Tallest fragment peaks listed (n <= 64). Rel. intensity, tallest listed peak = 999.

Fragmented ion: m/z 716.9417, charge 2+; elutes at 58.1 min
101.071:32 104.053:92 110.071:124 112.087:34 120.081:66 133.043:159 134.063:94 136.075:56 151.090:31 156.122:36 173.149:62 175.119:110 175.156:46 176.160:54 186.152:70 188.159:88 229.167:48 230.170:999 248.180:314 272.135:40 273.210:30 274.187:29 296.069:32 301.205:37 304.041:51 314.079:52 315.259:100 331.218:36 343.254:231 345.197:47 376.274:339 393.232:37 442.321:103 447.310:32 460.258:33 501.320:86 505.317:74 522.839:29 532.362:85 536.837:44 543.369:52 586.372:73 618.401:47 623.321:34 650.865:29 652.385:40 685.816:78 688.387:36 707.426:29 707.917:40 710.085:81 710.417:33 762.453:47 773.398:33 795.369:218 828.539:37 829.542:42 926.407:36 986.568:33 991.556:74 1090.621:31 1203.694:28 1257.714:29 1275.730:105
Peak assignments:
ion	m/z
imm(Q)	101.07
tag ion	230.17
a1	315.26
b1	343.25
y1	376.27
b2	442.32
y3	532.36
b3	543.37
y5	762.45
y7	991.56
y8	1090.62
Candidate: [+229.1629]-LVTQTEGVK[+229.1629] (prob. 99%)
Mods: a TMT 6/10/11-plex tag on the N-terminus and a TMT 6/10/11-plex tag on K9 | Molecular formula: C58[13C]8H115N13[15N]2O19 | Monoisotopic mass: 1431.8703 Da | Precursor error: -1.0 ppm | Cleavages seen: 6 of 8 | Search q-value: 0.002

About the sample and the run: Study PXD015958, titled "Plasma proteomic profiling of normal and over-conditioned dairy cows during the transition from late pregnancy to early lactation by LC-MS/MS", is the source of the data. Source species: Bos taurus. Cleaved with trypsin. What were the spectra measured on? Q Exactive Plus.